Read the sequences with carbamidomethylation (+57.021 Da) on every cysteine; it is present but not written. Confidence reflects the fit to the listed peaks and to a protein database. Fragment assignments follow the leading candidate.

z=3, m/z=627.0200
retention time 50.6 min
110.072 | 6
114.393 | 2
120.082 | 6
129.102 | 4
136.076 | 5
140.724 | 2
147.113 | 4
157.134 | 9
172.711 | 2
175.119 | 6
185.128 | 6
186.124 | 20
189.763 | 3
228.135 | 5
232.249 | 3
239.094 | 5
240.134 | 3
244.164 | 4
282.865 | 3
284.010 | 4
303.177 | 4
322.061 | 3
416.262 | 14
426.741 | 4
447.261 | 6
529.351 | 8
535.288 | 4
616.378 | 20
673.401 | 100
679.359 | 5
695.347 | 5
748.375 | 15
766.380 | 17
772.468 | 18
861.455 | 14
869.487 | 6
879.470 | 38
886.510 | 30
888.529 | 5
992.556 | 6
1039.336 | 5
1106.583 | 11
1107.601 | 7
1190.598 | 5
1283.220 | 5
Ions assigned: 175.119 is y1 +R | 303.177 is y2 +Q | 416.262 is y3 +L | 529.351 is y4 +L | 616.378 is y5 +S | 673.401 is y6 +G | 772.468 is y7 +V | 886.510 is y8 +N | 185.128 is b2 +AL | 679.359 is b7 | 766.380 is b8 +S | 879.470 is b9 +L | 992.556 is b10 +I | 1106.583 is b11 +N | 869.487 is y8-NH3 | 748.375 is b8-H2O | 861.455 is b9-H2O | 157.134 is a2 | 228.135 is int IN | 110.072 is Imm-H
Potential peptides:
* ALVSHNGSLINVGSLLQR as its M+1 isotope (high)
Formula: C81H140N26O25; Theoretical neutral mass: 1877.0483 Da; Share of listed intensity explained: 74%; Bonds covered: 12 of 17; Taxon: Homo sapiens; Residues whose order the peaks leave open: A1-L2, V3-G7

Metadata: Sample origin: Homo sapiens. Proteolysis was carried out with trypsin. These are HCD spectra.